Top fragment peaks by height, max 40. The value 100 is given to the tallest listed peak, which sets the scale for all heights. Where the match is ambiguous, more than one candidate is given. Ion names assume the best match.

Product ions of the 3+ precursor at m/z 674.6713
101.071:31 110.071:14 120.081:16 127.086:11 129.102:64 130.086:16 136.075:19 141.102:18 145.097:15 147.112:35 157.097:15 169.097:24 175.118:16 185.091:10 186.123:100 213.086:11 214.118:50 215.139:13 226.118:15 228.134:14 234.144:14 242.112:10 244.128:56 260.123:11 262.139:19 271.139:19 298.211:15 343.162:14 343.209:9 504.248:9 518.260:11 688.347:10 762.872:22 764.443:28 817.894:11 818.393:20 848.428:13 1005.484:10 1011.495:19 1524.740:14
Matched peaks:
- y1+ +K, 147.11
- y2+ +D, 262.14
- y7+, 848.43
- y13+, 1524.74
- y13++, 762.87
- b2+ +NV, 214.12
- b3+ +G, 271.14
- y1-H2O+, 129.10
- y1-NH3+, 130.09
- y2-H2O+, 244.13
- y14-H2O++, 817.89
- y14-NH3++, 818.39
- a2+, 186.12
- precursor++, 1011.50
- internal VG, 157.10
- internal PS, 185.09
- internal QP, 226.12
- internal VQ, 228.13
- immonium Q, 101.07
- immonium Y, 136.08
Suggested sequence: NVGVQPSETVYSKEELDK, probability 0.90
Calculated monoisotopic mass: 2020.9953 Da | Mass error: -1.6 ppm

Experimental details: The sample was obtained from Drosophila melanogaster. Protease for the digest: trypsin. Spectra from Q Exactive, fragmentation method HCD.